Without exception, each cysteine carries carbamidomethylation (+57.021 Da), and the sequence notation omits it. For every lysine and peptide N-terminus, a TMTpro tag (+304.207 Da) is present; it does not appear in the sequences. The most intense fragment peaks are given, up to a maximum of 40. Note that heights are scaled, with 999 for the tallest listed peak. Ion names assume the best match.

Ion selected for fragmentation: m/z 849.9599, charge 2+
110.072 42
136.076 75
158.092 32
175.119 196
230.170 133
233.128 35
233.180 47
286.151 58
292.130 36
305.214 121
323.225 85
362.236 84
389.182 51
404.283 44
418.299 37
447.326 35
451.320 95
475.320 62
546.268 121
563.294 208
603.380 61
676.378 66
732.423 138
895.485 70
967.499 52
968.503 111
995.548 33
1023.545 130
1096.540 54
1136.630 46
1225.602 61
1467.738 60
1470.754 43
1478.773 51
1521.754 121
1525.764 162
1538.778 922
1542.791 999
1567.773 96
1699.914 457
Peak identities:
ion	m/z
imm Y	136.076
y1-NH3	158.092
y1	175.119
y2-NH3	286.151
cleaved tag	305.214
b1	362.236
int PYQ	389.182
a2	447.326
b2	475.320
y4-NH3	546.268
y4	563.294
b3	603.380
y5	676.378
b4	732.423
b5	895.485
y7	967.499
a6	995.548
b6	1023.545
y8	1096.540
b7	1136.630
Best match: GLQEYQLPYQR (confidence 99%)
Modifications: only the fixed ones; Chemical formula: C71[13C]7H120N18[15N]2O22; Calculated mass: 1697.9062 Da; Intensity explained: 32%; Cleavages seen: 8 of 10; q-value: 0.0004; Protein: Telethonin (TCAP, O15273); Species: Homo sapiens; Order not fixed by the main ion series: P8-Q10

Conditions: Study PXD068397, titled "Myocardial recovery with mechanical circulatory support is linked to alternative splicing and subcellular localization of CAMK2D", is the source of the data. In terms of species, the sample is from Homo sapiens. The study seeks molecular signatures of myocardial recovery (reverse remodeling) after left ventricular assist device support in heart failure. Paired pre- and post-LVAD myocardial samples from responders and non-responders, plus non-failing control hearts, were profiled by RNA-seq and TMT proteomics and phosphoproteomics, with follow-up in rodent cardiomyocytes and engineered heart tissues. Proteolysis was carried out with trypsin. These spectra were measured on Q Exactive HF-X. These are deconvoluted peaks, so an ion of higher charge, the precursor included, can appear at its 1+ m/z.